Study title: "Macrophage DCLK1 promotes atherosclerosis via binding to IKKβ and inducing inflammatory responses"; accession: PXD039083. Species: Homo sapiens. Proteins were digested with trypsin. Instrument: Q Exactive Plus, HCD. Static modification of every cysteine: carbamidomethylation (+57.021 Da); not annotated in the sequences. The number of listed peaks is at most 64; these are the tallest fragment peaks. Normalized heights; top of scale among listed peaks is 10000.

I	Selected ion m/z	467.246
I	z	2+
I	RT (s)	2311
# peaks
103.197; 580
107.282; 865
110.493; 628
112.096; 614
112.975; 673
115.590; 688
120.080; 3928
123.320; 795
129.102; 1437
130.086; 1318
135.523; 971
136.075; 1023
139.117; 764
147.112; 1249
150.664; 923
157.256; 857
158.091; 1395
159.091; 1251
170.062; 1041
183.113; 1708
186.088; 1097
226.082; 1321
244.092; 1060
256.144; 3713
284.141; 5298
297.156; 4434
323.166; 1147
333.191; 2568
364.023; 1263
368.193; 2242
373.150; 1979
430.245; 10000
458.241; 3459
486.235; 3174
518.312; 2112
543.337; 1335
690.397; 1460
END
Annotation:
* 147.112 = y1
* 333.191 = y2
* 430.245 = y3
* 690.397 = y5
* 244.092 = b2
* 129.102 = y1-H2O
* 130.086 = y1-NH3
* 226.082 = b2-H2O
* 373.150 = b3-H2O
* 486.235 = b4-H2O
* 458.241 = parent-H2O 2+
* 256.144 = internal PW-CO
* 284.141 = internal PW
* 120.080 = immonium F
* 159.091 = immonium W
Leading candidate: QDFLPWK (confident, 99%)
PTMs: none
Intensity explained: 61%
Backbone bonds with an ion: 4 of 6
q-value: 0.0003
Observed mass: 932.477 Da
Residues the ladder does not order: Q1-D2, F3-L4